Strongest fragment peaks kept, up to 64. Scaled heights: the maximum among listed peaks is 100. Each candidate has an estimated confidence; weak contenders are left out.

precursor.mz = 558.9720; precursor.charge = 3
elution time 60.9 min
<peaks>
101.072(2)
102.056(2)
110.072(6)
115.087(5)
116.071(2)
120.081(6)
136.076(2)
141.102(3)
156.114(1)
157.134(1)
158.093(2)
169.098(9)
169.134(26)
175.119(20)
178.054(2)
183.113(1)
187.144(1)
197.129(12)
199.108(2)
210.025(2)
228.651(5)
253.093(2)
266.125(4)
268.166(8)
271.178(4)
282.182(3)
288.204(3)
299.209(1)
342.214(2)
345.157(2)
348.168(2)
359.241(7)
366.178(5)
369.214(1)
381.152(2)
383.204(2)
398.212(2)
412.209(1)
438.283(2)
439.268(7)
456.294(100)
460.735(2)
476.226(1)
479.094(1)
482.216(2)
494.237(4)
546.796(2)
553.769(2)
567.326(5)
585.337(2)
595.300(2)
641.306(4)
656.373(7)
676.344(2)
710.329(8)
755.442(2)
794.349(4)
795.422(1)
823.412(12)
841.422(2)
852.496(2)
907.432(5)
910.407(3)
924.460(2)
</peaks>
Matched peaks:
y1: 175.119
y2: 288.204
y3: 359.241
y4: 456.294
y4++: 228.651
y5: 585.337
y6: 656.373
y7: 755.442
y8: 852.496
b3: 366.178
b4: 494.237
b5: 641.306
b6: 710.329
b7: 823.412
b7++: 412.209
b8++: 460.735
y1-NH3: 158.093
y2-NH3: 271.178
y3-NH3: 342.214
y4-H2O: 438.283
y4-NH3: 439.268
y5-H2O: 567.326
b3-H2O: 348.168
b4-H2O: 476.226
a7: 795.422
PA-CO internal: 141.102
PA internal: 169.098
PV-CO internal: 169.134
S[-18.0106]L internal: 183.113
PV internal: 197.129
DH internal: 253.093
HQ internal: 266.125
PVA internal: 268.166
PAL internal: 282.182
QFS[-18.0106] internal: 345.157
DHQ internal: 381.152
HQFS[-18.0106] internal: 482.216
imm(Q): 101.072
imm(E): 102.056
imm(H): 110.072
imm(F): 120.081
Best candidate: LDHQFS[-18.0106]LPVAEPALR 90%
Molecular formula: C77H119N21O21 | Mass error: +3.1 ppm | Share of listed intensity explained: 86% | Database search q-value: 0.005 | From protein: Histone deacetylase 4 (HDAC4, P56524) | Residues: 53-67 | Observed mass: 1673.894 Da | Order not fixed by the main ion series: L1-H3

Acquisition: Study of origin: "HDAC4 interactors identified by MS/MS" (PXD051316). Taxonomy: Homo sapiens. Digestion enzyme: trypsin. Fragmentation was carried out by HCD.